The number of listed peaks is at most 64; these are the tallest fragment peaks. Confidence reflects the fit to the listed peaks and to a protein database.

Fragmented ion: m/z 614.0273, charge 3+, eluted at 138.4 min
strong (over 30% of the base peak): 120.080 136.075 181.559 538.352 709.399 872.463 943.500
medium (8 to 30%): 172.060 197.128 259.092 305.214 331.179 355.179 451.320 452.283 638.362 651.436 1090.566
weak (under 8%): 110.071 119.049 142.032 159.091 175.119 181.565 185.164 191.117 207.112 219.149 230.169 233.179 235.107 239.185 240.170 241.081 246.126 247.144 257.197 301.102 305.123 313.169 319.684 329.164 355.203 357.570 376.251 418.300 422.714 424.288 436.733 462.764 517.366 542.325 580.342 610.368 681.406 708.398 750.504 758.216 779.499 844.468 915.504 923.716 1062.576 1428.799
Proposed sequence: (tmtpro)-FWAYAFVLSK(tmtpro) (near certain, 99%)
Monoisotopic mass: 1839.0580 Da; Precursor mass error: +1.1 ppm; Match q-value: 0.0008; Taxon: Homo sapiens; Precursor neutral mass: 1839.060 Da; Residues whose order the peaks leave open: none
Ion assignments: 709.399: b3; 136.075: imm. Y; 120.080: imm. F; 943.500: b5; 538.352: y2; 872.463: b4; 651.436: y3; 451.320: y1; 638.362: b2; 452.283: b1; 1090.566: b6; 305.214: cleaved tag; 844.468: a4; 750.504: y4; 610.368: a2; 915.504: a5; 681.406: a3; 235.107: int. AY; 159.091: imm. W; 219.149: int. FV-28; 424.288: a1; 1062.576: a6; 247.144: int. FV; 207.112: int. AY-28

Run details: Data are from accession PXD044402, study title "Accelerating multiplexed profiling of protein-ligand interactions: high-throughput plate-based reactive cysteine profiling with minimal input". Sample origin: Homo sapiens. Sample details: strain: HEK293T; material: cell lysate; extract: DBIA-labelled cysteine peptides, streptavidin enrichment. Proteolysis: trypsin. Peptides were fragmented with HCD and the spectra were recorded on Orbitrap Eclipse.